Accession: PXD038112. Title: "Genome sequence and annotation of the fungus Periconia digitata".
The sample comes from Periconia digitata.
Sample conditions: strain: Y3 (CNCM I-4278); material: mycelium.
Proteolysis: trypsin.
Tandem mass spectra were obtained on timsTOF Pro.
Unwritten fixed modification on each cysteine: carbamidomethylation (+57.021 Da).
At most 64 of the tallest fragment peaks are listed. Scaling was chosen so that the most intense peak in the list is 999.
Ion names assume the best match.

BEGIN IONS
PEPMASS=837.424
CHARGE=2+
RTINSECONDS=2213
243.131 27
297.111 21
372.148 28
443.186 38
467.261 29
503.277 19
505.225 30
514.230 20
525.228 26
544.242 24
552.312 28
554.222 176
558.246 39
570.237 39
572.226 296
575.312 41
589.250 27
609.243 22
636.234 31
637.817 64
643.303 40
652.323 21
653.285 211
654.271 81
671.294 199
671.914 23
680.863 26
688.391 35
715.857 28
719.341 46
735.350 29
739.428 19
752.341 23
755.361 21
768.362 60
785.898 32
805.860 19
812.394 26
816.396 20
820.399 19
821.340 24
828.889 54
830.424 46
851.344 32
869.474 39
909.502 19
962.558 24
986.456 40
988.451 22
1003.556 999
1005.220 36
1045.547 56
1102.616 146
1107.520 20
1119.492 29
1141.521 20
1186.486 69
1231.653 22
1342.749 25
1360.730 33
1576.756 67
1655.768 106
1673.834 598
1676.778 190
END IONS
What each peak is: 243.131 internal-LE; 372.148 internal-NQE; 443.186 b4; 554.222 b5-H2O; 572.226 b5; 575.312 y5; 643.303 a6; 653.285 b6-H2O; 654.271 b6-NH3; 671.294 b6; 688.391 y6; 768.362 b7; 986.456 b9; 1003.556 y9; 1102.616 y10; 1231.653 y11; 1673.834 p
Top candidate: EANQEVPAFLESIAR, probability 90%
Mods: none
Chemical formula: C73H116N20O25
Share of listed intensity explained: 64%